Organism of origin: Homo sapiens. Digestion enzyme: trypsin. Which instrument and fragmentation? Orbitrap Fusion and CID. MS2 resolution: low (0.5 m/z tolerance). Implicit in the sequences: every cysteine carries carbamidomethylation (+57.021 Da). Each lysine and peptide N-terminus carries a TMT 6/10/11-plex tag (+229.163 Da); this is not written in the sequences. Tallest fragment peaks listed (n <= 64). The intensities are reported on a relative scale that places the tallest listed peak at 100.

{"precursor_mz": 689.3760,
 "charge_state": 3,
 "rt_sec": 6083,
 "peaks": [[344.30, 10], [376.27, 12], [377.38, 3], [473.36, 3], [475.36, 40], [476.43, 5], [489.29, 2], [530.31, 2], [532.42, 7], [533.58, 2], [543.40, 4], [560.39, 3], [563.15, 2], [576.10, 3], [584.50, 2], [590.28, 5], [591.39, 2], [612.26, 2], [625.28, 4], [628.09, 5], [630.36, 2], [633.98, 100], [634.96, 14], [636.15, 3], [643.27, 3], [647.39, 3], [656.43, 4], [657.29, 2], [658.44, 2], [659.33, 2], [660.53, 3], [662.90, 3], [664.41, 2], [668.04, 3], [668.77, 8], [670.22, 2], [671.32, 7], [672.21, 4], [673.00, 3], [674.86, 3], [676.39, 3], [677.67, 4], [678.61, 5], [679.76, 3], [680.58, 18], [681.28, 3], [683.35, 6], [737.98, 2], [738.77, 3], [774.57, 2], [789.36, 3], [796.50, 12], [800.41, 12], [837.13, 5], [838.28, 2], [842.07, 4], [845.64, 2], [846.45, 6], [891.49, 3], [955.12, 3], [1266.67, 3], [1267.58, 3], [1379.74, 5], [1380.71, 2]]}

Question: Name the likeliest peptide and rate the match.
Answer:
#1 VREESSFSDIPDVK: 98%

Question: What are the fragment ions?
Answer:
- y4++, 344.30
- y1+, 376.27
- y1+ iso1, 377.38
- y2+, 475.36
- y2+ iso1, 476.43
- y3+, 590.28
- y3+ iso1, 591.39
- b9++, 633.98
- b12++, 796.50
- y5+, 800.41
- b9+, 1266.67
- b9+ iso1, 1267.58
- b10+, 1379.74
- b10+ iso1, 1380.71

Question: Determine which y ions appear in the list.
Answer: y1, y2, y3, y4 and y5.

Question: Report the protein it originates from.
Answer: Volume-regulated anion channel subunit LRRC8D (LRRC8D, Q7L1W4), residues 400 to 413.

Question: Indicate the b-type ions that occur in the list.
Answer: b9, b10 and b12.